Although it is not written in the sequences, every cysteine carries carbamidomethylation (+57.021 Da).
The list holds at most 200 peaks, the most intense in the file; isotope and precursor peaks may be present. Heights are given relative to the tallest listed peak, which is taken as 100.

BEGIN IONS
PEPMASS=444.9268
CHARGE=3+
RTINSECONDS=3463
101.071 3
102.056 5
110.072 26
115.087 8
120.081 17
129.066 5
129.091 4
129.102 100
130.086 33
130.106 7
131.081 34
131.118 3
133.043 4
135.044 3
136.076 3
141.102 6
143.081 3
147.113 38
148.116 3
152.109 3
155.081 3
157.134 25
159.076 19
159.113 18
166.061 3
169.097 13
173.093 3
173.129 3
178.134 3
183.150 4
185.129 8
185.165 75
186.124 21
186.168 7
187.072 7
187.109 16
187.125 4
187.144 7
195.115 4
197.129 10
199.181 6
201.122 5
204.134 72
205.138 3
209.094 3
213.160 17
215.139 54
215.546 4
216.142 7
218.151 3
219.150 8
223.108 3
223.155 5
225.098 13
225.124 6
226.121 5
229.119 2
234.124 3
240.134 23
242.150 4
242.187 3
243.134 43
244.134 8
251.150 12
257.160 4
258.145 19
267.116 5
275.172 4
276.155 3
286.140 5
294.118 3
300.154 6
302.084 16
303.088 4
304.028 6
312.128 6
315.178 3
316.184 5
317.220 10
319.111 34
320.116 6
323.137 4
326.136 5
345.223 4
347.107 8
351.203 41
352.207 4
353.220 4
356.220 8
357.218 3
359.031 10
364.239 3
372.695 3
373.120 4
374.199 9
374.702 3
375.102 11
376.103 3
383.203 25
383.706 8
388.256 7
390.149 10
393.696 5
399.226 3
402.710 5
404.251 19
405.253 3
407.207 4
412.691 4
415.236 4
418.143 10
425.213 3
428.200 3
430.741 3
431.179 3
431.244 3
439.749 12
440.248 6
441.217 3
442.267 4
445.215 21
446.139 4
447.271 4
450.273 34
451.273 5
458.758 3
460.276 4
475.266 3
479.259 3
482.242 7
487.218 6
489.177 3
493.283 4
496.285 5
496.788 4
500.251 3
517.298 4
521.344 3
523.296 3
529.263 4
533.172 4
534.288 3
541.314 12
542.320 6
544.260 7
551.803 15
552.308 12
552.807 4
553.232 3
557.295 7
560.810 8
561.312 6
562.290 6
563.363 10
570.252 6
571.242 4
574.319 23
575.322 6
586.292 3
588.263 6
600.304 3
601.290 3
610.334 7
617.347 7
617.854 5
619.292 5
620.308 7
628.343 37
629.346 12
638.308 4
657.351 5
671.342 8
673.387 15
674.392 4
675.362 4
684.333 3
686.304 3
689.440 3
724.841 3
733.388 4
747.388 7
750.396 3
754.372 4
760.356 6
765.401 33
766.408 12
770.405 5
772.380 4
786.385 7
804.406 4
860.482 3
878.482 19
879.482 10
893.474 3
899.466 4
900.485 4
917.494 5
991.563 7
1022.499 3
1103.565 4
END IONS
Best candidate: VLEILHSHSLGK, very strong
PTMs: none; Elemental formula: C60H101N17O17; Theoretical neutral mass: 1331.7561 Da; Error: +1.8 ppm; Matched intensity: 46%; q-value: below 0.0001; Protein match: Hydrogenase expression/formation protein (hypE, A0AAI8MM72); Taxon: Helicobacter cinaedi
Explained peaks: y1 147.113 | y2 204.134 | y3 317.220 | y3^2 159.113 | y4 404.251 | y5 541.314 | y6 628.343 | y7 765.401 | y7^2 383.203 | y8 878.482 | y8^2 439.749 | y9 991.563 | y9^2 496.285 | y10^2 560.810 | y11^2 617.347 | b2 213.160 | b6^2 353.220 | y1-H2O 129.102 | y1-NH3 130.086 | y2-H2O 186.124 | y2-NH3 187.109 | y5-H2O 523.296 | y6-H2O 610.334 | y7-H2O 747.388 | y7-H2O^2 374.199 | y8-H2O 860.482 | y8-H2O^2 430.741 | y10-H2O^2 551.803 | a2 185.165 | int SLG-H2O 240.134 | int SLG 258.145 | int SHS-H2O 294.118 | int SHS 312.128 | int LEI 356.220 | int SHSL 425.213 | Imm-E 102.056 | Imm-H 110.072 | y1-H2O 13C 130.106 | y1 13C 148.116 | a2 13C 186.168 | y2 13C 205.138 | y7-H2O^2 13C 374.702 | y7^2 13C 383.706 | y4 13C 405.253 | y8-H2O^2 13C 431.244 | y8^2 13C 440.248 | y9^2 13C 496.788 | y5 13C 542.320 | y10-H2O^2 13C 552.308 | y10-H2O^2 13C2 552.807 | y10^2 13C 561.312 | y11^2 13C 617.854 | y6 13C 629.346 | y7 13C 766.408 | y8 13C 879.482
Probably mixed in: ALKENDTIVFGK (3+), giving b2 185.129 | y3 351.203 | b4 442.267 | y4 450.273 | b7 772.380 | y8 893.474

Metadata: Organism: Helicobacter cinaedi CCUG 18818 = ATCC BAA-847. The sample: strain: ATCC BAA-847. Protein cleavage by trypsin. Acquisition was done on Q Exactive HF.